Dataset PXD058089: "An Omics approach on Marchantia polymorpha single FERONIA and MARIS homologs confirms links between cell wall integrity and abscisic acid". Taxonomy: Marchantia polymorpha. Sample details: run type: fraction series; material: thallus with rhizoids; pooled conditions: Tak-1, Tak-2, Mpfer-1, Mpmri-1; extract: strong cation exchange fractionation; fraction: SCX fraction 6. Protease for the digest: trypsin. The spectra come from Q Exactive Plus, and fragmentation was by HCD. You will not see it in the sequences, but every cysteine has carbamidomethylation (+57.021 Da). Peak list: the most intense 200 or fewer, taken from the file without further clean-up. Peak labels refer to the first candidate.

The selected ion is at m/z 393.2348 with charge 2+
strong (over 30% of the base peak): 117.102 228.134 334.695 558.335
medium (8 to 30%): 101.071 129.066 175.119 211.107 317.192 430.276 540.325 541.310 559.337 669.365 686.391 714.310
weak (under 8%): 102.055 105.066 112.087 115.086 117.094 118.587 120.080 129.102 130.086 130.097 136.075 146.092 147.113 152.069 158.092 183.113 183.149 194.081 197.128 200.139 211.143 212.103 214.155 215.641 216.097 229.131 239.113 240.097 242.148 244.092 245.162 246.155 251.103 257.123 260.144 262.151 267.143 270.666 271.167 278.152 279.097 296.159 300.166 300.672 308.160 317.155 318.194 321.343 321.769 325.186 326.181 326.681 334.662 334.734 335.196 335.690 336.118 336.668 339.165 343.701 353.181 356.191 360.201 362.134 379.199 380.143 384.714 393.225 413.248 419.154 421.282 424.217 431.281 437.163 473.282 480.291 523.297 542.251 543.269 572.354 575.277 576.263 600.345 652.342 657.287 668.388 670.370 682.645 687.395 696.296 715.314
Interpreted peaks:
175.119,y1 +R
246.155,y2 +A
317.192,y3 +A
430.276,y4 +I
215.641,y4^2+
558.335,y5 +Q
686.391,y6 +Q
343.701,y6^2+
228.134,b2 +VQ
356.191,b3 +Q
158.092,y1-NH3
229.131,y2-NH3
300.166,y3-NH3
413.248,y4-NH3
541.310,y5-NH3
669.365,y6-NH3
211.107,b2-NH3
339.165,b3-NH3
200.139,a2
214.155,int(QI-CO)
242.148,int(QI)
257.123,int(QQ)
101.071,imm Q
112.087,imm R-NH3
318.194,y3 M+1
431.281,y4 M+1
559.337,y5 M+1
670.370,y6-NH3 M+1
687.395,y6 M+1
Top hit: VQQIAAR, probability 99%
PTMs: none
Chemical formula: C33H60N12O10
Theoretical neutral mass: 784.4555 Da
Mass error: -0.6 ppm
Backbone bonds with an ion: 6 of 6
Measured neutral mass: 784.455 Da
Likely co-fragmented peptide: AGDYTMK, 2+, precursor 393.18. Ions: b2 129.066, y1 147.113, b3 244.092, y2 278.152, y3 379.199, y5 657.287, y6 714.310